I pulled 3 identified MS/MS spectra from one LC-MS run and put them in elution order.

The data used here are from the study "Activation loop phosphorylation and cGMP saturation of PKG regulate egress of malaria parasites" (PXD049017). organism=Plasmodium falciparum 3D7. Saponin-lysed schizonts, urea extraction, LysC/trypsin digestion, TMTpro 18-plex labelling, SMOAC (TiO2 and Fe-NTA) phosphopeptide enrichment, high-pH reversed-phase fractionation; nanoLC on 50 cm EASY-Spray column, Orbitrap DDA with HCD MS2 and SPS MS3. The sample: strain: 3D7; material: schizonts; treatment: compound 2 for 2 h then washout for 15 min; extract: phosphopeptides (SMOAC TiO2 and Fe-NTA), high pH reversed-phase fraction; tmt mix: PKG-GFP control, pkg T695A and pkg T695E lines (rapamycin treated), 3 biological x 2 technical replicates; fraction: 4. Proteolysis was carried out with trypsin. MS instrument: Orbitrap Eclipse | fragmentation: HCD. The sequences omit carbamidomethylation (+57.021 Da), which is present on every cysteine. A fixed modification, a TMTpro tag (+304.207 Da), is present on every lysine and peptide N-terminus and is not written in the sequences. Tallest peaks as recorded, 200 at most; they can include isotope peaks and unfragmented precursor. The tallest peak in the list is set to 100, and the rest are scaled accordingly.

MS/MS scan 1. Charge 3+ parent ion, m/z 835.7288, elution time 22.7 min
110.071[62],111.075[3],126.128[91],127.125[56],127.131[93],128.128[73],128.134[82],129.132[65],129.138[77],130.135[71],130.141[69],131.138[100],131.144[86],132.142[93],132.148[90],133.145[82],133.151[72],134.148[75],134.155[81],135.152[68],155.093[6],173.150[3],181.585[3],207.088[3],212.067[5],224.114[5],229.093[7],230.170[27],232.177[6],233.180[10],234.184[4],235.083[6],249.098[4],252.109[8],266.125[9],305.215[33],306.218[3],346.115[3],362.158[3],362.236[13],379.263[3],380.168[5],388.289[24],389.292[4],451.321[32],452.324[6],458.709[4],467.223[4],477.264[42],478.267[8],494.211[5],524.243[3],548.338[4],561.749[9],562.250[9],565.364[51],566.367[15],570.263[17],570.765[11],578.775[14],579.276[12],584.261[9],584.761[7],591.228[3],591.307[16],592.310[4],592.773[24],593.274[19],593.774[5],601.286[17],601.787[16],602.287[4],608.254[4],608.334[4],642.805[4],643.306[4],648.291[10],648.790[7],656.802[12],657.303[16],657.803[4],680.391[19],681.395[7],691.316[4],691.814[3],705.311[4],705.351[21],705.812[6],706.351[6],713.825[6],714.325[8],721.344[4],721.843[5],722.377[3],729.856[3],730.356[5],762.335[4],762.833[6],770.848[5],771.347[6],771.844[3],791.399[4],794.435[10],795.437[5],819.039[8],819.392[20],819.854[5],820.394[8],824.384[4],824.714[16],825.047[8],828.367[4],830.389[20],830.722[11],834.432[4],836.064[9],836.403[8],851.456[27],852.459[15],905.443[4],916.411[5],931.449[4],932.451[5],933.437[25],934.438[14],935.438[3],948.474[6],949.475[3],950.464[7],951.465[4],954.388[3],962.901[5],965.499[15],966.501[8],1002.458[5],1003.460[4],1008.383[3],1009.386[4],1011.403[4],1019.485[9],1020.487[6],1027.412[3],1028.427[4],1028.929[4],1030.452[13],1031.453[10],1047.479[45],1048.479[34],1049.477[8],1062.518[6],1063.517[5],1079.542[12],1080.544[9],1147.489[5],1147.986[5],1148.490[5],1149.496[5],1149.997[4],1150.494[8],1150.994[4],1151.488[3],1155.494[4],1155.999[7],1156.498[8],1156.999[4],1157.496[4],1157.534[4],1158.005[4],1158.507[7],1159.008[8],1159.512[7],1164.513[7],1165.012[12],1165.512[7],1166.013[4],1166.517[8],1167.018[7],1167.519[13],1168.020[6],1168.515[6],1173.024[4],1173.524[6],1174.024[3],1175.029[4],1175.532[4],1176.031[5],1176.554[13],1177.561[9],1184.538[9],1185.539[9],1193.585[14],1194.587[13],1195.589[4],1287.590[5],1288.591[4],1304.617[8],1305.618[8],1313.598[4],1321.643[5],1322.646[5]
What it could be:
  GDNNNNNHQNNNGNDNK (prob. 0.99)
Mods: only the fixed ones | Error: +0.5 ppm | Organism: Plasmodium falciparum | Residues the ladder does not order: none
Marked peaks:
451.321  y1
565.364  y2
680.391  y3
794.435  y4
851.456  y5
965.499  y6
1079.542  y7
1193.585  y8
1321.643  y9
729.856  y10 2+
362.236  b1
477.264  b2
591.307  b3
705.351  b4
819.392  b5
933.437  b6
1047.479  b7
1184.538  b8
592.773  b8 2+
656.802  b9 2+
713.825  b10 2+
770.848  b11 2+
548.338  y2-NH3
948.474  y6-NH3
1062.518  y7-NH3
1176.554  y8-NH3
1304.617  y9-NH3
721.344  y10-NH3 2+
916.411  b6-NH3
1030.452  b7-NH3
1166.517  b8-H2O
1167.519  b8-NH3
584.261  b8-NH3 2+
648.291  b9-NH3 2+
705.311  b10-NH3 2+
762.335  b11-NH3 2+
791.399  a5
905.443  a6
1019.485  a7
224.114  int(NH-CO)
229.093  int(NN)
252.109  int(NH)
266.125  int(HQ)
380.168  int(NHQ)
494.211  int(NNHQ)
110.071  imm. H
305.215  intact tag
126.128  reporter ion
127.125  reporter ion
127.131  reporter ion
128.128  reporter ion
128.134  reporter ion
129.132  reporter ion
129.138  reporter ion
130.135  reporter ion
130.141  reporter ion
131.138  reporter ion
131.144  reporter ion
132.142  reporter ion
132.148  reporter ion
133.145  reporter ion
133.151  reporter ion
134.148  reporter ion
134.155  reporter ion
135.152  reporter ion
111.075  imm. H isotope
306.218  intact tag isotope
452.324  y1 isotope
478.267  b2 isotope
566.367  y2 isotope
584.761  b8-NH3 2+ isotope
592.310  b3 isotope
593.274  b8 2+ isotope
593.774  b8 2+ 2nd isotope
648.790  b9-NH3 2+ isotope
657.303  b9 2+ isotope
657.803  b9 2+ 2nd isotope
681.395  y3 isotope
705.812  b10-NH3 2+ isotope
706.351  b4 isotope
714.325  b10 2+ isotope
721.843  y10-NH3 2+ isotope
730.356  y10 2+ isotope
762.833  b11-NH3 2+ isotope
771.347  b11 2+ isotope
771.844  b11 2+ 2nd isotope
795.437  y4 isotope
820.394  b5 isotope
852.459  y5 isotope
934.438  b6 isotope
935.438  b6 2nd isotope
949.475  y6-NH3 isotope
966.501  y6 isotope
1020.487  a7 isotope
1031.453  b7-NH3 isotope
1048.479  b7 isotope
1049.477  b7 2nd isotope
1063.517  y7-NH3 isotope
1080.544  y7 isotope
1168.515  b8-NH3 isotope
1177.561  y8-NH3 isotope
1185.539  b8 isotope
1194.587  y8 isotope
1195.589  y8 2nd isotope
1305.618  y9-NH3 isotope
1322.646  y9 isotope

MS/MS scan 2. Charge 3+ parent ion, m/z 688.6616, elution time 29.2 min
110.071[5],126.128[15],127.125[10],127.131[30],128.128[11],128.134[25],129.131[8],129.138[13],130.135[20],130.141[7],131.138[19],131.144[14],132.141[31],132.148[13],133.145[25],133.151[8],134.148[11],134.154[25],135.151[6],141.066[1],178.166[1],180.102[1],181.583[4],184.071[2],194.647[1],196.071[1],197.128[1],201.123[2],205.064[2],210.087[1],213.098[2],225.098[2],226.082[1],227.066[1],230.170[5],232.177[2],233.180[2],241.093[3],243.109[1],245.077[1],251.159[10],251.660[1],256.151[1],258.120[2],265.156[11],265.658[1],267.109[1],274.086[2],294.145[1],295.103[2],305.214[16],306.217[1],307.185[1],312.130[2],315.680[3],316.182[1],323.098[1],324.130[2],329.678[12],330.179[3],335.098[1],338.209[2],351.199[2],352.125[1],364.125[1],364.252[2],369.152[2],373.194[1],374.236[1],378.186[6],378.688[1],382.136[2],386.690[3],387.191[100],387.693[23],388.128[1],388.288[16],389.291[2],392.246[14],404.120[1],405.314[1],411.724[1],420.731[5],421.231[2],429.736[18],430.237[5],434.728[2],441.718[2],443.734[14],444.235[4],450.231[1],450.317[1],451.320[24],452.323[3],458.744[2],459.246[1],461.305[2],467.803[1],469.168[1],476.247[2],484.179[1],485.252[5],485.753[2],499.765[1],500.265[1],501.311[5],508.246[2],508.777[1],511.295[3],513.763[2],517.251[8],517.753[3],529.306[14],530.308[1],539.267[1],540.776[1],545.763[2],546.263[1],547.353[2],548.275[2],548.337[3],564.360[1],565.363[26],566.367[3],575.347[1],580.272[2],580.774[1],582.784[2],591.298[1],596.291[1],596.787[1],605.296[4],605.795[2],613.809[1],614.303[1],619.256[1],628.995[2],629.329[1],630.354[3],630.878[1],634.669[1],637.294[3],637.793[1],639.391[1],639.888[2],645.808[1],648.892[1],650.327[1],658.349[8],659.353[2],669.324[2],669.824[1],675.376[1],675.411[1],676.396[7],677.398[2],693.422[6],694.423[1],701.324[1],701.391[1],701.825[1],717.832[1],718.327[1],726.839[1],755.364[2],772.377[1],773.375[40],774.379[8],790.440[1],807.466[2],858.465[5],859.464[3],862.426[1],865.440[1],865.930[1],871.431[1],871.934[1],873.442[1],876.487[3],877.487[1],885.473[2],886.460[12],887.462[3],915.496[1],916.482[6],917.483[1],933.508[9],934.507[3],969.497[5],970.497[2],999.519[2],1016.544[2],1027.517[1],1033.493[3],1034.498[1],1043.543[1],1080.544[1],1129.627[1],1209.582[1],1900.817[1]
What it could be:
  SHEDIM(ox)GS(ph)NQNK (prob. 0.99)
Mods: oxidation on M6 and phosphorylation on S8 | Error: -0.5 ppm | Organism: Plasmodium falciparum | Residues the ladder does not order: none
Marked peaks:
451.320  y1
565.363  y2
693.422  y3
807.466  y4
392.246  b1
529.306  b2
265.156  b2 2+
658.349  b3
329.678  b3 2+
773.375  b4
387.191  b4 2+
886.460  b5
443.734  b5 2+
1033.493  b6
517.251  b6 2+
545.763  b7 2+
547.353  y2-H2O
548.337  y2-NH3
675.411  y3-H2O
676.396  y3-NH3
790.440  y4-NH3
876.487  y5-H3PO4
933.508  y6-H3PO4
1080.544  y7-H3PO4
540.776  y7-H3PO4 2+
511.295  b2-H2O
256.151  b2-H2O 2+
755.364  b4-H2O
378.186  b4-H2O 2+
434.728  b5-H2O 2+
969.497  b6-CH4SO
508.246  b6-H2O 2+
580.272  b8-H3PO4 2+
637.294  b9-H3PO4 2+
701.324  b10-H3PO4 2+
364.252  a1
501.311  a2
630.354  a3
858.465  a5
205.064  int(M(ox)G)
227.066  int(ED-H2O)
243.109  int(NQ)
245.077  int(ED)
267.109  int(HE)
364.125  int(HED-H2O)
382.136  int(HED)
110.071  imm. H
305.214  intact tag
126.128  reporter ion
127.125  reporter ion
127.131  reporter ion
128.128  reporter ion
128.134  reporter ion
129.131  reporter ion
129.138  reporter ion
130.135  reporter ion
130.141  reporter ion
131.138  reporter ion
131.144  reporter ion
132.141  reporter ion
132.148  reporter ion
133.145  reporter ion
133.151  reporter ion
134.148  reporter ion
134.154  reporter ion
135.151  reporter ion
265.658  b2 2+ isotope
306.217  intact tag isotope
330.179  b3 2+ isotope
378.688  b4-H2O 2+ isotope
387.693  b4 2+ isotope
444.235  b5 2+ isotope
452.323  y1 isotope
517.753  b6 2+ isotope
530.308  b2 isotope
546.263  b7 2+ isotope
566.367  y2 isotope
580.774  b8-H3PO4 2+ isotope
637.793  b9-H3PO4 2+ isotope
659.353  b3 isotope
677.398  y3-NH3 isotope
694.423  y3 isotope
701.825  b10-H3PO4 2+ isotope
774.379  b4 isotope
859.464  a5 isotope
877.487  y5-H3PO4 isotope
887.462  b5 isotope
934.507  y6-H3PO4 isotope
970.497  b6-CH4SO isotope
1034.498  b6 isotope

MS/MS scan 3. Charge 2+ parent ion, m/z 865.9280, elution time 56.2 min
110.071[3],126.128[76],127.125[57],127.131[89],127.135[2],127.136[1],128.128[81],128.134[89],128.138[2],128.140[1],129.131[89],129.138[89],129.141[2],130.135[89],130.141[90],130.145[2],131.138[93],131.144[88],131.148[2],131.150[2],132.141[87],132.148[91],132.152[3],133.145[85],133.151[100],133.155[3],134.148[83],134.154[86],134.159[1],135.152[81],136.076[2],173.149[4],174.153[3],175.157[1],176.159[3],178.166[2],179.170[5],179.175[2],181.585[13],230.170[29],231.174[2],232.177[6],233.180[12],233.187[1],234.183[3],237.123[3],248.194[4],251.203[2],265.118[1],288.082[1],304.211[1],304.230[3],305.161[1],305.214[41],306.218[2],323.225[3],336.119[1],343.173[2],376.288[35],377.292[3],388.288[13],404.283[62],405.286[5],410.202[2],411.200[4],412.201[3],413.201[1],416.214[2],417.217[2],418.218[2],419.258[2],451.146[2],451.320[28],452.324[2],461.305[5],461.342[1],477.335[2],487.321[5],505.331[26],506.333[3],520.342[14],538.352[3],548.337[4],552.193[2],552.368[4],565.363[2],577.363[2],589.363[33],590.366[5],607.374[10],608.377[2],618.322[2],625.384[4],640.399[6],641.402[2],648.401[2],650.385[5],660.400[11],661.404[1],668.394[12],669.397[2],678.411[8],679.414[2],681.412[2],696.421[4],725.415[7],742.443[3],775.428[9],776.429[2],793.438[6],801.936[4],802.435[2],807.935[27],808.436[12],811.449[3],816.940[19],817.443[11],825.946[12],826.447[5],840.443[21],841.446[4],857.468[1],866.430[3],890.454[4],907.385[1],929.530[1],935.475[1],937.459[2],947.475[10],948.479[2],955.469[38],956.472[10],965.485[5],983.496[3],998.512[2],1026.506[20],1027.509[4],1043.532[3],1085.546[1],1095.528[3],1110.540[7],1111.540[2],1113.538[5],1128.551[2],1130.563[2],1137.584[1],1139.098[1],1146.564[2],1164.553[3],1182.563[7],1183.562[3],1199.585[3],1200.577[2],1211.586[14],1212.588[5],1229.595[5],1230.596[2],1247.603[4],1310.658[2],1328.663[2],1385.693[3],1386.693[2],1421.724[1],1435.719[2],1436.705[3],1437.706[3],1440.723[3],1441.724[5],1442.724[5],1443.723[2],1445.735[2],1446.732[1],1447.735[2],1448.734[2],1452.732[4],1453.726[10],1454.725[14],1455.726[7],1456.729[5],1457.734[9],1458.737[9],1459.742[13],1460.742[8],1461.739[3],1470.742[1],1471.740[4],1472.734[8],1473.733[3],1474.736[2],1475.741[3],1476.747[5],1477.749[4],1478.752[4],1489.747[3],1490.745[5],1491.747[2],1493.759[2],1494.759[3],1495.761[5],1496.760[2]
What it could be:
  VTYGDDASS(ph)K (prob. 0.95)
  VTYGDDAS(ph)SK (prob. 0.05)
Mods: phosphorylation on S9 | Error: -0.4 ppm | Organism: Plasmodium falciparum | Residues the ladder does not order: none
Marked peaks for the first candidate:
451.320  y1
618.322  y2
404.283  b1
505.331  b2
668.394  b3
725.415  b4
840.443  b5
955.469  b6
1026.506  b7
1113.538  b8
520.342  y2-H3PO4
607.374  y3-H3PO4
678.411  y4-H3PO4
793.438  y5-H3PO4
965.485  y7-H3PO4
1128.551  y8-H3PO4
1229.595  y9-H3PO4
487.321  b2-H2O
650.385  b3-H2O
937.459  b6-H2O
1095.528  b8-H2O
1182.563  b9-H3PO4
376.288  a1
477.335  a2
640.399  a3
998.512  a7
1085.546  a8
816.940  precursor-H3PO4 2+
237.123  int(TY-CO)
265.118  int(TY)
288.082  int(GDD)
336.119  int(YGD)
451.146  int(YGDD)
136.076  imm. Y
305.214  intact tag
126.128  reporter ion
127.125  reporter ion
127.131  reporter ion
127.135  reporter ion
127.136  reporter ion
128.128  reporter ion
128.134  reporter ion
128.138  reporter ion
128.140  reporter ion
129.131  reporter ion
129.138  reporter ion
129.141  reporter ion
130.135  reporter ion
130.141  reporter ion
130.145  reporter ion
131.138  reporter ion
131.144  reporter ion
131.148  reporter ion
131.150  reporter ion
132.141  reporter ion
132.148  reporter ion
132.152  reporter ion
133.145  reporter ion
133.151  reporter ion
133.155  reporter ion
134.148  reporter ion
134.154  reporter ion
134.159  reporter ion
135.152  reporter ion
306.218  intact tag isotope
377.292  a1 isotope
405.286  b1 isotope
452.324  y1 isotope
506.333  b2 isotope
608.377  y3-H3PO4 isotope
641.402  a3 isotope
669.397  b3 isotope
679.414  y4-H3PO4 isotope
817.443  precursor-H3PO4 2+ isotope
841.446  b5 isotope
956.472  b6 isotope
1027.509  b7 isotope
1183.562  b9-H3PO4 isotope
1230.596  y9-H3PO4 isotope